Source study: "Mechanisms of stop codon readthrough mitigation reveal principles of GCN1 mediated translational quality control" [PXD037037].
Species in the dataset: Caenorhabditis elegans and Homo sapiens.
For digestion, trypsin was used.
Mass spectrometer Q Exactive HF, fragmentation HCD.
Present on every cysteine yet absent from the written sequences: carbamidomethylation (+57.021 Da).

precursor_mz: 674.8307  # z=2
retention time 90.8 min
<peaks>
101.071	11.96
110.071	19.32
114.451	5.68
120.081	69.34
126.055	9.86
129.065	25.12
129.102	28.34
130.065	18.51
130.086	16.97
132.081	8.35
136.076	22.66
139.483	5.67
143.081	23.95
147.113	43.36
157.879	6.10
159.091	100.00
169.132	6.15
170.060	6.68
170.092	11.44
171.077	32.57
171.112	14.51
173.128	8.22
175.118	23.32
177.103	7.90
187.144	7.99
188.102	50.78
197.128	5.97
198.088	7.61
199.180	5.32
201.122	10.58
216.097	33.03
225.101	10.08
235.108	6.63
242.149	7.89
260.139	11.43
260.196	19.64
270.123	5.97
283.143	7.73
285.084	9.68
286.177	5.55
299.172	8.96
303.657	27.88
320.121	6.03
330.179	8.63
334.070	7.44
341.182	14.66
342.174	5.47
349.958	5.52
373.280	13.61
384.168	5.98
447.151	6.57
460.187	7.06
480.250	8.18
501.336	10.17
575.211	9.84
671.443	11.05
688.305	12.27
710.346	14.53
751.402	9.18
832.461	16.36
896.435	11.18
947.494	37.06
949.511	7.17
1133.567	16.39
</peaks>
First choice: NTWDCGLQ(deam)ILK
Posterior probability: 0.70
Assignments:
  129.102 y1-18
  130.086 y1-17
  147.113 y1
  159.091 imm. W
  188.102 a2
  198.088 b2-18
  216.097 b2
  260.196 y2
  373.280 y3
  384.168 b3-18
  460.187 int CGLQ(deam)
  832.461 y7
  947.494 y8
  1133.567 y9